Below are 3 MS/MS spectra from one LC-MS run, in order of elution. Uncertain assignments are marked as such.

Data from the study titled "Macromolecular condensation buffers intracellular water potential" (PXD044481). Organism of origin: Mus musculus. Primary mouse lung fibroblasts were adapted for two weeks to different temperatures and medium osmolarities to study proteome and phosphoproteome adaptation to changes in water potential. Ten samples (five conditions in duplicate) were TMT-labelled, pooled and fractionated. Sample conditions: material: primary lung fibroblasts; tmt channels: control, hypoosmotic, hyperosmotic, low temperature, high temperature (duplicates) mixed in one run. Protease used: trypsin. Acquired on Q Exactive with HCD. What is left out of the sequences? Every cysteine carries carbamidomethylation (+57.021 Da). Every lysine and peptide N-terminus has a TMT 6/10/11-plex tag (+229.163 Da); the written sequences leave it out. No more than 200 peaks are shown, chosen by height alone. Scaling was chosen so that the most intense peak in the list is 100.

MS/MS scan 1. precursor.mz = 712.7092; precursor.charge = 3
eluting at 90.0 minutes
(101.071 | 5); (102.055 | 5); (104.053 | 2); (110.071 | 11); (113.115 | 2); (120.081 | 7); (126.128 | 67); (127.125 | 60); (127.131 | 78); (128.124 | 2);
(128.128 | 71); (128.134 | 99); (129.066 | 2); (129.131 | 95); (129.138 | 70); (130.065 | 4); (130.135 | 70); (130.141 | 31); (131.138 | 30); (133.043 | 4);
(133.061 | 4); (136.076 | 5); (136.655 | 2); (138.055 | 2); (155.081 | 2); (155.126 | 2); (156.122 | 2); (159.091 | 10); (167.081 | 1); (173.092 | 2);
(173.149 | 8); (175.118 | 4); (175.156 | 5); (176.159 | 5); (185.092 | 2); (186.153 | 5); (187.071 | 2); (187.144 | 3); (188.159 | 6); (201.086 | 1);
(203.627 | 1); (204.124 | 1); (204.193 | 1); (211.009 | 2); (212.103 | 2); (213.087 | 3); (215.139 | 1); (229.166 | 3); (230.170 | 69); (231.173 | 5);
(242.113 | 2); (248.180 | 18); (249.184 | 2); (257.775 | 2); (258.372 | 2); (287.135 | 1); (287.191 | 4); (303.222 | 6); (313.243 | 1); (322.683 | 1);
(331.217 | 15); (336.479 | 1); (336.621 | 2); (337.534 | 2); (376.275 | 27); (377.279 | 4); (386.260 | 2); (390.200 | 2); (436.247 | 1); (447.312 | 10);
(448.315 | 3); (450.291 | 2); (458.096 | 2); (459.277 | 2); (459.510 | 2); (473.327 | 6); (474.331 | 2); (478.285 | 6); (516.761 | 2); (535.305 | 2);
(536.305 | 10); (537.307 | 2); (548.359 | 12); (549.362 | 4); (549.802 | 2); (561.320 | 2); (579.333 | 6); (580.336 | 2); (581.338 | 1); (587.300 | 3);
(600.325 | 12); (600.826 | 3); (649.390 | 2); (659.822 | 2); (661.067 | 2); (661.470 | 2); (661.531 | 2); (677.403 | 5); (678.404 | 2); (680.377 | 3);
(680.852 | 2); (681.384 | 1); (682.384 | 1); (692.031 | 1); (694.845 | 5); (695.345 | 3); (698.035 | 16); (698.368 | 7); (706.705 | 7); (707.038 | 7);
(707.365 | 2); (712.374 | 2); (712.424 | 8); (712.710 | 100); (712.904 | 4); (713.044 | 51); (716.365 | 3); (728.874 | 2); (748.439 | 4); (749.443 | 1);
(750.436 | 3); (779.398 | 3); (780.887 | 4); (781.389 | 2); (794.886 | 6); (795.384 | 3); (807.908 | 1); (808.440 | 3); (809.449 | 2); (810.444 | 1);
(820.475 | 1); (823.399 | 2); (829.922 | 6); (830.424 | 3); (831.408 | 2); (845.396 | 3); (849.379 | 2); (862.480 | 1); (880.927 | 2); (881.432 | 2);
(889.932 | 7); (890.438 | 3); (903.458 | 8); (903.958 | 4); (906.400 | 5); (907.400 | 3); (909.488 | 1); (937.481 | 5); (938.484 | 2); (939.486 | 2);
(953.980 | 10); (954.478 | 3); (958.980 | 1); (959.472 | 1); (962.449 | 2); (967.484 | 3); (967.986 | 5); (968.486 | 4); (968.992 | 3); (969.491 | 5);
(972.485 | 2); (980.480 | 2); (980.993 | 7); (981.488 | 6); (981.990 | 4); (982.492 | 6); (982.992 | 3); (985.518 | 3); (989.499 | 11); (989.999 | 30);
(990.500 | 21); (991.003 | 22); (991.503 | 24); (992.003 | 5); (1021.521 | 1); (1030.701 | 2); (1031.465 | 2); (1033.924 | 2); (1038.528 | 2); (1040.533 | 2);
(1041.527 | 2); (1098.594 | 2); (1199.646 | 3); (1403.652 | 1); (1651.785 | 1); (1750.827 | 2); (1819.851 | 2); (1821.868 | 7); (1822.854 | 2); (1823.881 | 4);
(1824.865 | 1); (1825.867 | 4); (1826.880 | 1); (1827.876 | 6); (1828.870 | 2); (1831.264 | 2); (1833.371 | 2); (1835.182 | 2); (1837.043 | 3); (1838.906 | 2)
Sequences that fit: no reliable match

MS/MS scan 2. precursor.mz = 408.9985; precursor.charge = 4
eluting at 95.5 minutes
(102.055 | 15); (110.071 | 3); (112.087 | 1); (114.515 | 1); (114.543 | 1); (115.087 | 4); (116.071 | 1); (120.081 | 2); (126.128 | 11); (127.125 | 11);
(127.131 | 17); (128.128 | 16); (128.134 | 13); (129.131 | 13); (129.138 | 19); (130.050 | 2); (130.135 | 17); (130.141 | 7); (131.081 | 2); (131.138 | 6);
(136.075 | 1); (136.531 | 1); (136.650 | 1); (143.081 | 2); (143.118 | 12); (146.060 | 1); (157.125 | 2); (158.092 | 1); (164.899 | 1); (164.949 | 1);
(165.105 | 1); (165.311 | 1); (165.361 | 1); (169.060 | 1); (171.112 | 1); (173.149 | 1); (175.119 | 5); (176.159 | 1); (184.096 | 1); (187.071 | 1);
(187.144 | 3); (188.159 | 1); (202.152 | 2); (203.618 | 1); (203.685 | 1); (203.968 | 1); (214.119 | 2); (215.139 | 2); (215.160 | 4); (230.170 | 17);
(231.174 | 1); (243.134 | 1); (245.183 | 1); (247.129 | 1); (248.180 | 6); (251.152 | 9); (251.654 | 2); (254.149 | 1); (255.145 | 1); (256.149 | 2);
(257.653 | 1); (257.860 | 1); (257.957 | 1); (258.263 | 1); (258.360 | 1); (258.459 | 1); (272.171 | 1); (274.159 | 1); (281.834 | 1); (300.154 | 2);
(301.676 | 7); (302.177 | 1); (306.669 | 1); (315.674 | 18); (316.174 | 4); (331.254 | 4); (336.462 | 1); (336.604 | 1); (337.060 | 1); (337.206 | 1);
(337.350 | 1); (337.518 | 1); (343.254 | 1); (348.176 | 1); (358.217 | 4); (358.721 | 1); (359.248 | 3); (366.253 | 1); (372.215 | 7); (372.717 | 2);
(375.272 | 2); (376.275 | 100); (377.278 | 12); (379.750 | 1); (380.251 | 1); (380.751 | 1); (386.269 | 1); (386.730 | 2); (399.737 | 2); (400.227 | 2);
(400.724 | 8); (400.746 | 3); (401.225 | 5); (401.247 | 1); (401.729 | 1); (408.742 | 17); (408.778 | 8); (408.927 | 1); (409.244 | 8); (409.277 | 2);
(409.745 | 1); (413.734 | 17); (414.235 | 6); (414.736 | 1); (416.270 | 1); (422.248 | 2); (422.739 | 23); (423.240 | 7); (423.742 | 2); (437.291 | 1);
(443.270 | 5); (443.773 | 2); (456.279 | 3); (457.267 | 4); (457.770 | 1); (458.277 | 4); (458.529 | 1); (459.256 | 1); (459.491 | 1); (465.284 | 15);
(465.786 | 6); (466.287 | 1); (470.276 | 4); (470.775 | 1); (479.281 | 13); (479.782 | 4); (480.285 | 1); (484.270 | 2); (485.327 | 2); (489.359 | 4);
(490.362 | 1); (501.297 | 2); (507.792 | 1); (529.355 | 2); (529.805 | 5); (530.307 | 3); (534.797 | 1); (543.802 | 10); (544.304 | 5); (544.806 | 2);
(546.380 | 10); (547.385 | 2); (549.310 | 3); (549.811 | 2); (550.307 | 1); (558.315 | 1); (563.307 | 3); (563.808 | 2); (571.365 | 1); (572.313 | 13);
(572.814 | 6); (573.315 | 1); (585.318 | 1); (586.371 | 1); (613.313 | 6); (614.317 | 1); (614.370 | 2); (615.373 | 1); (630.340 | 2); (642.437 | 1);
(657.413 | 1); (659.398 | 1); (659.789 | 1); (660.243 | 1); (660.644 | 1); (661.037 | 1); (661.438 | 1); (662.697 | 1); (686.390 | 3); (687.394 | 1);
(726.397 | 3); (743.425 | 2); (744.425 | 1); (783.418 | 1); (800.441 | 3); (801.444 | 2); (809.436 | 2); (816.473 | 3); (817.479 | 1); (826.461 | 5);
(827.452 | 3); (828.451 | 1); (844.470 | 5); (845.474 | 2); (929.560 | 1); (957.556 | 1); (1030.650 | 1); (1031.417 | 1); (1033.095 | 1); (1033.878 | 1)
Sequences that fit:
* RDELTLEGIK picked at isotope +1	99%
Interpreted peaks:
imm. E	102.06
imm. R-NH3	112.09
tag reporter	126.13
tag reporter	127.13
tag reporter	127.13
tag reporter	128.13
tag reporter	128.13
tag reporter	129.13
tag reporter	129.14
tag reporter	130.14
tag reporter	130.14
tag reporter	131.14
int(GI-CO)	143.12
int(EG-H2O)	169.06
int(GI)	171.11
int(EG)	187.07
int(LT-CO)	187.14
int(LT)	215.14
whole tag	230.17
whole tag iso1	231.17
int(EL)	243.13
y2²⁺	245.18
b2²⁺	251.15
b2²⁺ iso1	251.65
int(LEG)	300.15
b3-H2O²⁺	306.67
b3²⁺	315.67
b3²⁺ iso1	316.17
y1-NH3	359.25
b4²⁺	372.22
b4²⁺ iso1	372.72
y1	376.28
y1 iso1	377.28
b1	386.27
b5-H2O²⁺	413.73
b5-H2O²⁺ iso1	414.24
b5-H2O²⁺ iso2	414.74
b5²⁺	422.74
b5²⁺ iso1	423.24
b5²⁺ iso2	423.74
int(ELTL)	457.27
b6-H2O²⁺	470.28
b6-H2O²⁺ iso1	470.78
b6²⁺	479.28
b6²⁺ iso1	479.78
b6²⁺ iso2	480.29
b2-NH3	484.27
y2	489.36
y2 iso1	490.36
b2	501.30
y3-NH3	529.36
b7-H2O²⁺	534.80
b7²⁺	543.80
b7²⁺ iso1	544.30
b7²⁺ iso2	544.81
y3	546.38
y3 iso1	547.39
b8-H2O²⁺	563.31
b8-H2O²⁺ iso1	563.81
b8²⁺	572.31
b8²⁺ iso1	572.81
b8²⁺ iso2	573.32
b3-NH3	613.31
b3-NH3 iso1	614.32
b3	630.34
y4-H2O	657.41
b4-NH3	726.40
b4	743.43
b4 iso1	744.43
a5	816.47
a5 iso1	817.48
b5-H2O	826.46
b5-NH3	827.45
b5-NH3 iso1	828.45
b5	844.47
b5 iso1	845.47
a6	929.56
b6	957.56

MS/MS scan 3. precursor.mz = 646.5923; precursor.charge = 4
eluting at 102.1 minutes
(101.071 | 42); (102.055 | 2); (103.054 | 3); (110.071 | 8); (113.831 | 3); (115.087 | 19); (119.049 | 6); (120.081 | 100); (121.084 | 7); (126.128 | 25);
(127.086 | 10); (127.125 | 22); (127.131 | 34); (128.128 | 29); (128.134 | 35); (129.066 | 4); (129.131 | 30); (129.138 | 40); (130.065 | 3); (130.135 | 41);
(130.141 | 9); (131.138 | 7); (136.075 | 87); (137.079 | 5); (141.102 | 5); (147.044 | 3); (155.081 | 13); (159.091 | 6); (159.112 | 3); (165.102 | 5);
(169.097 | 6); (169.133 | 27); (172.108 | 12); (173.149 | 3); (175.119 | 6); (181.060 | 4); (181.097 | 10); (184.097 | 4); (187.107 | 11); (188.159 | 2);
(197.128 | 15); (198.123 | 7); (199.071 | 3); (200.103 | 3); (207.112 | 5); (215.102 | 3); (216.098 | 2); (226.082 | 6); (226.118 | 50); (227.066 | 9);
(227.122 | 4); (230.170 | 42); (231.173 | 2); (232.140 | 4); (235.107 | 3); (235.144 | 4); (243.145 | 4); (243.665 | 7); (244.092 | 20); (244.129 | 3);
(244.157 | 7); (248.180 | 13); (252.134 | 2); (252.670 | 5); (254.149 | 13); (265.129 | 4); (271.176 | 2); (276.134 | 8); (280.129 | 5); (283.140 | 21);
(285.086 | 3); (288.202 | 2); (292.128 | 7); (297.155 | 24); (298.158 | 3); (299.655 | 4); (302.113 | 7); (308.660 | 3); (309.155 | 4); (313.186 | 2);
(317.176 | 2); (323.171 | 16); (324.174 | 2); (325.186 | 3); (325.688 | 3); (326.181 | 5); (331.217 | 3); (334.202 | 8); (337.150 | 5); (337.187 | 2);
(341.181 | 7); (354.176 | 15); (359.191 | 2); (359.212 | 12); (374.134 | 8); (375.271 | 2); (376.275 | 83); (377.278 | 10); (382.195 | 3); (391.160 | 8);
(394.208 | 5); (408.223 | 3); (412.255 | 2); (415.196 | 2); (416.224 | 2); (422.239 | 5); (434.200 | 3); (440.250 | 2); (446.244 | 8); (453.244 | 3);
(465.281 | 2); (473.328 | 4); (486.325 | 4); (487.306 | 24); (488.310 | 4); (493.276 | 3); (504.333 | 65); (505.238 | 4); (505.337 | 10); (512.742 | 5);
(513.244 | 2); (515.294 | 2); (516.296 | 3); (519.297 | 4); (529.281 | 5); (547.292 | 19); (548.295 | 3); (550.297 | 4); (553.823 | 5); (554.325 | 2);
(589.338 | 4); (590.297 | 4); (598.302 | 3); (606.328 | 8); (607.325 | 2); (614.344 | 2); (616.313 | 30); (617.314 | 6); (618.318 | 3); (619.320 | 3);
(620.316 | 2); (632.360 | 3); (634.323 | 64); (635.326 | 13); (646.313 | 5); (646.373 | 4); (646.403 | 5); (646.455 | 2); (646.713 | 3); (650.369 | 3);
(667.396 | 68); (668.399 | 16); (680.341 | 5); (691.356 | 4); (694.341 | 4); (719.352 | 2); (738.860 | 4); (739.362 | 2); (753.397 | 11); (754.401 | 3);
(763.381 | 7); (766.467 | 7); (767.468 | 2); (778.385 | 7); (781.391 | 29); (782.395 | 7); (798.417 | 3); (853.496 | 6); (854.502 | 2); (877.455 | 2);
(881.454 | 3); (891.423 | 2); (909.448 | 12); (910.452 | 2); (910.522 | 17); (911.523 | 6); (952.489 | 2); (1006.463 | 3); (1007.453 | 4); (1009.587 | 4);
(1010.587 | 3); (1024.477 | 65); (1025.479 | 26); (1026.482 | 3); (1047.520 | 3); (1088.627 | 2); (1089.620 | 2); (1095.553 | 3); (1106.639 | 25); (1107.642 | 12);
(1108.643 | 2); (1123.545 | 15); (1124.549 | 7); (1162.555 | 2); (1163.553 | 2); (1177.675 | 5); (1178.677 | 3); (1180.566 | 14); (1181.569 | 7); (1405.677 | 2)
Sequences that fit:
* ESTSFQDVGPQAPVGSVYQK picked at isotope +1	99%
Interpreted peaks:
imm. Q	101.07
imm. E	102.06
imm. F	120.08
imm. F iso1	121.08
tag reporter	126.13
int(GP-CO)	127.09
tag reporter	127.13
tag reporter	127.13
tag reporter	128.13
tag reporter	128.13
tag reporter	129.13
tag reporter	129.14
tag reporter	130.14
tag reporter	130.14
tag reporter	131.14
imm. Y	136.08
imm. Y iso1	137.08
int(AP-CO)	141.10
int(GP)	155.08
int(SV-CO)	159.11
int(AP)	169.10
int(PV-CO)	169.13
int(QA-CO)	172.11
int(SV)	187.11
int(PV)	197.13
int(PQ-CO)	198.12
int(QA)	200.10
int(SF-CO)	207.11
int(DV)	215.10
int(QD-CO)	216.10
int(PQ)	226.12
int(PQ) iso1	227.12
whole tag	230.17
whole tag iso1	231.17
int(SF)	235.11
int(QD)	244.09
int(VGS)	244.13
y2-NH3²⁺	244.16
y2²⁺	252.67
int(VGP)	254.15
int(FQ)	276.13
int(GPQ)	283.14
int(YQ)	292.13
int(PQA)	297.16
int(PQA) iso1	298.16
int(APVG)	325.19
y3-NH3²⁺	325.69
a1	331.22
y3²⁺	334.20
int(PVGS)	341.18
int(GPQA)	354.18
b1	359.21
y1	376.28
y1 iso1	377.28
int(FQD)	391.16
int(PQAP)	394.21
int(PVGSV)	440.25
b2	446.24
y2-H2O	486.33
y2-NH3	487.31
y2-NH3 iso1	488.31
int(PQAPV)	493.28
y2	504.33
y2 iso1	505.34
a3	519.30
b3-H2O	529.28
b3	547.29
b3 iso1	548.30
int(PQAPVG)	550.30
y8²⁺	553.82
y8²⁺ iso1	554.33
y9²⁺	589.34
a4	606.33
b4-H2O	616.31
b4-H2O iso1	617.31
b4-H2O iso2	618.32
b4	634.32
b4 iso1	635.33
y3-NH3	650.37
y3	667.40
y3 iso1	668.40
a5	753.40
a5 iso1	754.40
b5-H2O	763.38
y4	766.47
y4 iso1	767.47
b5	781.39
b5 iso1	782.40
y5	853.50
y5 iso1	854.50
a6	881.45
b6	909.45
b6 iso1	910.45
y6	910.52
y6 iso1	911.52
b7-H2O	1006.46
b7-NH3	1007.45
y7	1009.59
y7 iso1	1010.59
b7	1024.48
b7 iso1	1025.48
b7 iso2	1026.48
y8-H2O	1088.63
a8	1095.55
y8	1106.64
y8 iso1	1107.64
y8 iso2	1108.64
b8	1123.55
b8 iso1	1124.55
b9-H2O	1162.56
b9-H2O iso1	1163.55
y9	1177.68
y9 iso1	1178.68
b9	1180.57
b9 iso1	1181.57
b11	1405.68